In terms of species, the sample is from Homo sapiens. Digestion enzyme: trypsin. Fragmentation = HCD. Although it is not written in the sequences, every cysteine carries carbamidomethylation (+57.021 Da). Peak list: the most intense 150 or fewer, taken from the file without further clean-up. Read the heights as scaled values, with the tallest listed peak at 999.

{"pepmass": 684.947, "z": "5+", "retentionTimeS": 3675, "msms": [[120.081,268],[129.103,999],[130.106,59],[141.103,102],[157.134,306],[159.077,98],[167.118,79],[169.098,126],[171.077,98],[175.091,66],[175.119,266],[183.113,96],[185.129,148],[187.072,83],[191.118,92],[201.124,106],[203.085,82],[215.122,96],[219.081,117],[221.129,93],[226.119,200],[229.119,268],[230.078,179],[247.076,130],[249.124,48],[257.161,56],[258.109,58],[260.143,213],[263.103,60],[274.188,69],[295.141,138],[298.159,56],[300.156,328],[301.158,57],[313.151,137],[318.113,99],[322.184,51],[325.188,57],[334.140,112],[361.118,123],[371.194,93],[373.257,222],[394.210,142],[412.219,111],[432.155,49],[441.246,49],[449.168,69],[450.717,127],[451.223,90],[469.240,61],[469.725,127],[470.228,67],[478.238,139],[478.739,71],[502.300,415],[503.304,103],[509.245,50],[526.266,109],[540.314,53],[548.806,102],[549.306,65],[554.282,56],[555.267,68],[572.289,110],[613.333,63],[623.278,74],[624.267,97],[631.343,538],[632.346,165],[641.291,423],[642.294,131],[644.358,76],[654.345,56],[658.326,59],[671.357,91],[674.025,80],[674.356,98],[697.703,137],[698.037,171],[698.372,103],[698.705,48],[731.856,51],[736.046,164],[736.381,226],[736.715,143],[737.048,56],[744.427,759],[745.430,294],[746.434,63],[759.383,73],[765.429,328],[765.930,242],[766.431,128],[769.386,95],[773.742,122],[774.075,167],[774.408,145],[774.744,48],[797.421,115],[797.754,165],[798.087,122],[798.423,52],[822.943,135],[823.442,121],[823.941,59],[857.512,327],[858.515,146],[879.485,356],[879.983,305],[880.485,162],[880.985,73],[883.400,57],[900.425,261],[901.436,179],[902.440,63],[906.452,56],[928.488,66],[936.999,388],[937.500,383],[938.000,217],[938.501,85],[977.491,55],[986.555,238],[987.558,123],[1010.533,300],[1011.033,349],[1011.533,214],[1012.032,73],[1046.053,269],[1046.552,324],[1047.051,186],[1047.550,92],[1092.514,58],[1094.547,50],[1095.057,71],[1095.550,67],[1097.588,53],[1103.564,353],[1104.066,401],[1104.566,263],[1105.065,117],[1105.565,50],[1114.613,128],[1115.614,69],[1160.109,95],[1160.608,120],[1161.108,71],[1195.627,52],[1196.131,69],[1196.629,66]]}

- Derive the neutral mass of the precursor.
  Neutral mass: 3419.699 Da; formula: (m/z − 1.00728) × 5.

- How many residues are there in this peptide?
  30 residues.

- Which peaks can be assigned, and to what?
  175.119  y1+
274.188  y2+
373.257  y3+
502.300  y4+
631.343  y5+
744.427  y6+
857.512  y7+
986.555  y8+
1114.613  y9+
765.429  y12++
822.943  y13++
879.485  y14++
936.999  y15++
1010.533  y16++
674.025  y16+++
1046.053  y17++
697.703  y17+++
1103.564  y18++
736.046  y18+++
1160.109  y19++
773.742  y19+++
1195.627  y20++
797.421  y20+++
260.143  b2+
572.289  b6+
671.357  b7+
900.425  b9+
450.717  b9++
257.161  y2-NH3+
613.333  y5-H2O+
1097.588  y9-NH3+
548.806  y9-H2O++
928.488  y15-NH3++
554.282  b6-H2O+
883.400  b9-NH3+
141.103  internal PA-CO
157.134  internal AL-CO
159.077  internal DA-CO
169.098  internal PA
175.091  internal MA-CO
185.129  internal AL
187.072  internal DA
201.124  internal LD-CO
203.085  internal MA
219.081  internal DM-CO
226.119  internal PAG
229.119  internal LD
230.078  internal ND
247.076  internal DM
258.109  internal QE
263.103  internal FD
300.156  internal ALD
313.151  internal PAGS
318.113  internal DMA
334.140  internal DAF
361.118  internal NDM
371.194  internal QEI
412.219  internal PAGSV
432.155  internal NDMA
449.168  internal DAFD
526.266  internal PAGSVN
120.081  immonium F
301.158  internal ALD 13C
451.223  b9++ 13C
503.304  y4+ 13C
549.306  y9-H2O++ 13C
632.346  y5+ 13C
674.356  y16+++ 13C
698.037  y17+++ 13C
698.372  y17+++ 13C2
698.705  y17+++ 13C3
736.381  y18+++ 13C
736.715  y18+++ 13C2
737.048  y18+++ 13C3
745.430  y6+ 13C
746.434  y6+ 13C2
765.930  y12++ 13C
766.431  y12++ 13C2
774.075  y19+++ 13C
774.408  y19+++ 13C2
774.744  y19+++ 13C3
797.754  y20+++ 13C
798.087  y20+++ 13C2
798.423  y20+++ 13C3
823.442  y13++ 13C
823.941  y13++ 13C2
858.515  y7+ 13C
879.983  y14++ 13C
880.485  y14++ 13C2
880.985  y14++ 13C3
901.436  b9+ 13C
902.440  b9+ 13C2
937.500  y15++ 13C
938.000  y15++ 13C2
938.501  y15++ 13C3
987.558  y8+ 13C
1011.033  y16++ 13C
1011.533  y16++ 13C2
1012.032  y16++ 13C3
1046.552  y17++ 13C
1047.051  y17++ 13C2
1047.550  y17++ 13C3
1104.066  y18++ 13C
1104.566  y18++ 13C2
1105.065  y18++ 13C3
1115.614  y9+ 13C
1160.608  y19++ 13C
1161.108  y19++ 13C2
1196.131  y20++ 13C
1196.629  y20++ 13C2

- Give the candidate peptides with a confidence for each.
  MKPAGSVNDMALDAFDLDRMKQEILEEVVR
ID confidence: 98%

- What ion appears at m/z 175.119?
  The peak at m/z 175.119 belongs to y1+, i.e. the last residue (R), charge 1+.

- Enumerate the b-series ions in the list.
  b2, b6, b7 and b9.

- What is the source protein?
  Ena/VASP-like protein (EVL, Q9UI08), residues 364 to 393.